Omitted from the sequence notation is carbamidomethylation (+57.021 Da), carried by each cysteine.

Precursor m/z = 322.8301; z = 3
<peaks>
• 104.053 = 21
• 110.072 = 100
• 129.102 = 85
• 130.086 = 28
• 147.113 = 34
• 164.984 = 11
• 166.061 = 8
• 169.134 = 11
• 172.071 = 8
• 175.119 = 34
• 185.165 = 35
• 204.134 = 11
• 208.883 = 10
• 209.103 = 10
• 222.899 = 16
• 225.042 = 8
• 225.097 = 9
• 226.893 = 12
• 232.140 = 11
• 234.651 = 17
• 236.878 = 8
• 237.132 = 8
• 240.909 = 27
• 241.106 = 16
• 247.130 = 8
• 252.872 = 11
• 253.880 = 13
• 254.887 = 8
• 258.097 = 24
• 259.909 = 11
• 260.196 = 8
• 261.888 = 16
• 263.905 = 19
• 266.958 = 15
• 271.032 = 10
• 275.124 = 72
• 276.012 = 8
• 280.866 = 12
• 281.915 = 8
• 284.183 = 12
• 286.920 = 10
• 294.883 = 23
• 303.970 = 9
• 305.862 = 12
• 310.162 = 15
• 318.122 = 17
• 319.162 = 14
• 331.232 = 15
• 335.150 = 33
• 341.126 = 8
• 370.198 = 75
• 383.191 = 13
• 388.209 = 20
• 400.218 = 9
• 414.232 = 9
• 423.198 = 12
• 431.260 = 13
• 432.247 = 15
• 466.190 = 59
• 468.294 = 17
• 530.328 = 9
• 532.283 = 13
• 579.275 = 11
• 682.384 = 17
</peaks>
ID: HHLLMCR
P(correct): 98%
Next best: -
Elemental formula: C40H67N15O9S2; Theoretical neutral mass: 965.4688 Da; Error: -0.3 ppm; Intensity explained: 36%; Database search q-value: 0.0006; Neutral mass: 965.468 Da; Order taken from the database: none
Assignments:
  104.05 immonium M
  110.07 immonium H
  175.12 y1
  247.13 a2
  275.12 b2
  318.12 y2-NH3
  335.15 y2
  370.20 b3-H2O
  388.21 b3
  466.19 y3
  579.28 y4

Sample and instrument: Protein digestion was performed with trypsin. Recorded with HCD fragmentation (instrument: Q Exactive HF).